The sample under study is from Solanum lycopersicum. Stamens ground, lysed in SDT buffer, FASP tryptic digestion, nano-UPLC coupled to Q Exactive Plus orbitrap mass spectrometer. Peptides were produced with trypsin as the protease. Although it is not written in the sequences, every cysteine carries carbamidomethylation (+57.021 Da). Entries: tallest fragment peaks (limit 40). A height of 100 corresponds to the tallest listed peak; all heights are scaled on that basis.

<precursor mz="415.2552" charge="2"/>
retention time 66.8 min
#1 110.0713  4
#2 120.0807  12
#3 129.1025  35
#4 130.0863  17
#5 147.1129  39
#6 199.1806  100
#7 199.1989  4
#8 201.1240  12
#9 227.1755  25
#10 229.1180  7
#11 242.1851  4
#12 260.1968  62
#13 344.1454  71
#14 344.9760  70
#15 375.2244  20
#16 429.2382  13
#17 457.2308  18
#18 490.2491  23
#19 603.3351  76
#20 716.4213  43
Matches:
- LLLDDLK (more likely than not)
- LLIDDLK (less likely)
Precursor neutral mass: 828.496 Da
Peak labels, taking the likeliest candidate: 147.1129 (y(1)), 260.1968 (y(2)), 375.2244 (y(3)), 490.2491 (y(4)), 603.3351 (y(5)), 716.4213 (y(6)), 227.1755 (b(2)), 129.1025 (y(1)-18), 130.0863 (y(1)-17), 242.1851 (y(2)-18), 199.1806 (a(2)), 201.1240 (int LD-28), 229.1180 (int LD), 344.1454 (int LDD), 457.2308 (int LLDD)